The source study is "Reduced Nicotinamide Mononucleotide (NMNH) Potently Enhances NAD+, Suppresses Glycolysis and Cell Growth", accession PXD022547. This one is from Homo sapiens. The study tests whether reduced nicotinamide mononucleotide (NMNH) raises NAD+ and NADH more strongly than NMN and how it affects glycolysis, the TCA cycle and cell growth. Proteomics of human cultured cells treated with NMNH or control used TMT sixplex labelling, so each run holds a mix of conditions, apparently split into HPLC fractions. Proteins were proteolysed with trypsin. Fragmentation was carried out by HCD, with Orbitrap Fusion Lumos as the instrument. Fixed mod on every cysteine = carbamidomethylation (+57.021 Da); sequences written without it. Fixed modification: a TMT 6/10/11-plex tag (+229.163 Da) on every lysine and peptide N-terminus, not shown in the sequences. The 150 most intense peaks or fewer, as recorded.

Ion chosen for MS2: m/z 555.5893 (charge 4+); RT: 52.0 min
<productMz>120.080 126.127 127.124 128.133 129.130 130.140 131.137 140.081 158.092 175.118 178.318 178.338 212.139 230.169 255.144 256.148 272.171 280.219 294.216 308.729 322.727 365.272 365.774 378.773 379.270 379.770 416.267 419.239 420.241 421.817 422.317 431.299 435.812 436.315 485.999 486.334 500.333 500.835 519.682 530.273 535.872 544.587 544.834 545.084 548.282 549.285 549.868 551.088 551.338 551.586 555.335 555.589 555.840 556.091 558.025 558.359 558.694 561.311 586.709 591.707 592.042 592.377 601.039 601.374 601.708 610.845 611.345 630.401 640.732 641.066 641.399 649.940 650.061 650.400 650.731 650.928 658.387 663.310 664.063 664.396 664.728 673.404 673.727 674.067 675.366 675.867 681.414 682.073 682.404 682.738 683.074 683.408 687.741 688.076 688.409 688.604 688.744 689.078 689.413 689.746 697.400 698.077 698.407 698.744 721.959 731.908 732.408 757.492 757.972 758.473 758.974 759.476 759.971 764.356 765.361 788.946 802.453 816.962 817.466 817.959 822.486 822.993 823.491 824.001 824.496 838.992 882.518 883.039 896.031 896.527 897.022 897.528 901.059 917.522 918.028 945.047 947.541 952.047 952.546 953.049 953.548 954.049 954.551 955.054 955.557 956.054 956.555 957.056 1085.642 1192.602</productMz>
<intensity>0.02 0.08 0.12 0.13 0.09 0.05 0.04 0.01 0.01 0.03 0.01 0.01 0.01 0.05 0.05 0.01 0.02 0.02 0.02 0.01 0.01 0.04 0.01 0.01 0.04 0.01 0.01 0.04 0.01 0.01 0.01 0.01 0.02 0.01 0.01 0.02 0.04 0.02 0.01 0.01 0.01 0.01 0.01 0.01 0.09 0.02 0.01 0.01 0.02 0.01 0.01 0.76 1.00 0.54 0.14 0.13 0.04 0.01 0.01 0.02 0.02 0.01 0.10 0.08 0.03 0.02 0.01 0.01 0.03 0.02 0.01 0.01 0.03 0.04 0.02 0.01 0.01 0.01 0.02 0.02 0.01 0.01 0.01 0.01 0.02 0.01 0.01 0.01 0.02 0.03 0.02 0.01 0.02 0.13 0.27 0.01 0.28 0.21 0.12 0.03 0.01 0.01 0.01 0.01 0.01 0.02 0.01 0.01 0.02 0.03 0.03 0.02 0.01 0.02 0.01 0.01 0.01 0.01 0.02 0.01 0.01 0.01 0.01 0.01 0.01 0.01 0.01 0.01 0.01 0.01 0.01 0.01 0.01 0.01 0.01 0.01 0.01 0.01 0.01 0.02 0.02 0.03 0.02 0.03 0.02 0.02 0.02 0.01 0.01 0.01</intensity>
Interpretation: KGLIEVKTDEFPR [99%]
Mods: only the fixed ones; Monoisotopic mass: 2218.3294 Da; Precursor error: -0.6 ppm; Explained intensity: 67%; Backbone bonds with an ion: 12 of 12; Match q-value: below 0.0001; From protein: Acetyl-CoA acetyltransferase, cytosolic (ACAT2, Q9BWD1); Taxon: Homo sapiens; Precursor neutral mass: 2218.328 Da
Explained peaks: F immonium 120.08, reporter 126.13, reporter 127.12, reporter 128.13, reporter 129.13, reporter 130.14, reporter 131.14, y1-NH3 158.09, y1 175.12, tag ion 230.17, y2-NH3 255.14, y2-NH3 iso1 256.15, y2 272.17, b1++ 294.22, b2++ 322.73, b3++ 379.27, b3++ iso1 379.77, y3 419.24, y3 iso1 420.24, b4++ 435.81, b4++ iso1 436.32, b7+++ 486.00, b7+++ iso1 486.33, b5++ 500.33, b5++ iso1 500.84, b8+++ 519.68, y4-H2O 530.27, y4 548.28, y4 iso1 549.29, b6++ 549.87, prec-H2O++++ 551.09, prec-NH3++++ 551.34, prec-NH3++++ iso1 551.59, prec++++ 555.59, prec++++ iso1 555.84, prec++++ iso2 556.09, b9+++ 558.03, b9+++ iso1 558.36, b9+++ iso2 558.69, y7++ 561.31, b10+++ 601.04, b10+++ iso1 601.37, b10+++ iso2 601.71, y8++ 610.85, y8++ iso1 611.35, b11+++ 650.06, b11+++ iso1 650.40, b11+++ iso2 650.73, y5 663.31, int(VKTD) 673.40, y9++ 675.37, y9++ iso1 675.87, y10++ 731.91, y10++ iso1 732.41, y6 764.36, y6 iso1 765.36, y12++ 816.96, y12++ iso1 817.47, b10++ 901.06